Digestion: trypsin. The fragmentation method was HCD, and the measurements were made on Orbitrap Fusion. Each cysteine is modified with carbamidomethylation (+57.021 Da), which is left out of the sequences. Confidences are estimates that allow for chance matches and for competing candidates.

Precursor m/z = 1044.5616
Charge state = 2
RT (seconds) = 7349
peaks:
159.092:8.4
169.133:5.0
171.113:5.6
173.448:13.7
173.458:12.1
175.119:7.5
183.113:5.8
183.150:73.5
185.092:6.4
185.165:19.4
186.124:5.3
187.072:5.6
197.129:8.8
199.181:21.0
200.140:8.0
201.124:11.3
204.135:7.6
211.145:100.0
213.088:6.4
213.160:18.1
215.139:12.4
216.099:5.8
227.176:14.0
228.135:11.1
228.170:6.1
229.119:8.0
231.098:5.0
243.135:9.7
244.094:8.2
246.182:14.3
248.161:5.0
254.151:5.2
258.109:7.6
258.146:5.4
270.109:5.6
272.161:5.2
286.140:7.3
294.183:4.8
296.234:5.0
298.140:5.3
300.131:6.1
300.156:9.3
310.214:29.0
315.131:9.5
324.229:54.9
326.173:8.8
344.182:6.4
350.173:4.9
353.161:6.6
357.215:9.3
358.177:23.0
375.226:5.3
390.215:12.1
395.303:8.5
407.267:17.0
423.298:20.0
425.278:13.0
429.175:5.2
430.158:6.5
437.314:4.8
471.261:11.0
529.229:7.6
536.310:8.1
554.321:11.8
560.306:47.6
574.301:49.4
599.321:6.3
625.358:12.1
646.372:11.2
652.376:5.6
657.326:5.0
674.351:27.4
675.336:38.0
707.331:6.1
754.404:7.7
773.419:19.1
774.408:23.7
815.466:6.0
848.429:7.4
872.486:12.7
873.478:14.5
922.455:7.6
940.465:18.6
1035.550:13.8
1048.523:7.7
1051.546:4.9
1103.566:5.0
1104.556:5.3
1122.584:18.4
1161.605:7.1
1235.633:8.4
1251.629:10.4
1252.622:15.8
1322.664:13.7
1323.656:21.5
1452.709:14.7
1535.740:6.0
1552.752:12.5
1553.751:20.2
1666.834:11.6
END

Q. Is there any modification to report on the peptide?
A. No modifications to list.

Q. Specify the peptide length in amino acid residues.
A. 19 residues.

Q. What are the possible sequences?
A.
  VLPLLTEAESYVVNGQEVK - 0.99

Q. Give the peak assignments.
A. 185.165: a2, 213.160: b2, 228.170: y2-H2O, 246.182: y2, 300.131: int(NGQ), 310.214: b3, 315.131: int(GQE), 324.229: int(LPL), 326.173: int(LTE-H2O), 344.182: int(LTE), 350.173: int(SYV), 357.215: y3-H2O, 375.226: y3, 395.303: a4, 423.298: b4, 425.278: int(PLLT), 429.175: int(NGQE), 437.314: int(LPLL), 554.321: int(PLLTE), 560.306: y5, 625.358: int(PLLTEA), 657.326: y6-NH3, 674.351: y6, 773.419: y7, 872.486: y8, 1035.550: y9, 1122.584: y10, 1251.629: y11, 1252.622: y11 iso1, 1322.664: y12, 1535.740: y14-NH3, 1552.752: y14, 1553.751: y14 iso1

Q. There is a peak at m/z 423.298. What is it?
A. m/z: 423.298 | Ion: b4 | Description: the first 4 residues (VLPL), charge 1+

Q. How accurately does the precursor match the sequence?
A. Referenced to the computed m/z of 1044.5648, the error is -3.1 ppm.

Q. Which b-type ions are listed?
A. b2, b3 and b4.

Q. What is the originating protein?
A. Uncharacterized protein (HMPREF0397_0878, D5RCE3), residues 30 to 48.